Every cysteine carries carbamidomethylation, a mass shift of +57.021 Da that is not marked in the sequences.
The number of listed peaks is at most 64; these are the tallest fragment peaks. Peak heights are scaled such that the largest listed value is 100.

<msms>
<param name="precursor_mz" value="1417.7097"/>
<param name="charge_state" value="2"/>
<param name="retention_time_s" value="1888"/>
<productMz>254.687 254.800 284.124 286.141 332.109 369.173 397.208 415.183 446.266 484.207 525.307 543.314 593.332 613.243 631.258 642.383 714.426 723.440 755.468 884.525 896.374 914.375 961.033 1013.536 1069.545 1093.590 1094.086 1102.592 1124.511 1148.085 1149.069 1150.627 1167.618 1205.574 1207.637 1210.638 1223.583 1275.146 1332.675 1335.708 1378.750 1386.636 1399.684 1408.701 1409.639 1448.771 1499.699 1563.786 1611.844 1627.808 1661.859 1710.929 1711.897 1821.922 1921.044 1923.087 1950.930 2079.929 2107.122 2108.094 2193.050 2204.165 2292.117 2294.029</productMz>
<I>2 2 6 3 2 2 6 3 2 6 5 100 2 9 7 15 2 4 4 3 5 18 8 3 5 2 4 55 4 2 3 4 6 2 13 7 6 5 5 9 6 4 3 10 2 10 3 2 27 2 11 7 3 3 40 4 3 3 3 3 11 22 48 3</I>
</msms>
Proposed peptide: AVDESEPGEPLVYLQGHEEIVPGLEK (prob. 0.99)
Mods: none; Mass error: +0.9 ppm; Intensity explained: 88%; Backbone bonds with an ion: 18 of 25; Measured neutral mass: 2833.405 Da; Order not fixed by the main ion series: A1-V2, S5-E6, G8-E9, P10-L11, G23-K26
Labelled peaks: 284.124 [int. EPG]; 286.141 [b3]; 332.109 [int. DES]; 397.208 [int. GEPL]; 415.183 [b4]; 446.266 [y4]; 484.207 [b5-H2O]; 525.307 [y5-H2O]; 543.314 [y5]; 593.332 [int. PGEPLV]; 613.243 [b6-H2O]; 631.258 [b6]; 642.383 [y6]; 714.426 [int. PLVYLQ]; 755.468 [y7]; 884.525 [y8]; 896.374 [b9-H2O]; 914.375 [b9]; 961.033 [y17^2+]; 1013.536 [y9]; 1093.590 [y20-H2O^2+]; 1094.086 [y20-NH3^2+]; 1102.592 [y20^2+]; 1124.511 [b11]; 1150.627 [y10]; 1205.574 [b12-H2O]; 1207.637 [y11]; 1210.638 [y22^2+]; 1223.583 [b12]; 1275.146 [y23^2+]; 1332.675 [y24^2+]; 1335.708 [y12]; 1386.636 [b13]; 1408.701 [prec-H2O^2+]; 1448.771 [y13]; 1611.844 [y14]; 1627.808 [b15]; 1710.929 [y15]; 1921.044 [y17]; 1950.930 [b18]; 2079.929 [b19]; 2107.122 [y19]; 2193.050 [b20]; 2204.165 [y20]; 2292.117 [b21]

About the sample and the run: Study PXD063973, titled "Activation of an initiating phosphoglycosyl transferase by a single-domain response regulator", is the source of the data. Sample from Myxococcus xanthus DK 1622. Cells grown exponentially in 1% CTT broth; whole-cell SLS lysis, trypsin digest and DIA, or biotin labelling, streptavidin pull-down and on-bead digest with DDA; nanoLC C18, Orbitrap Exploris 480, HCD. Experimental condition: strain: DK1622 background; material: cells. Proteins were digested with trypsin. Fragmentation: HCD; instrument: Orbitrap Exploris 480.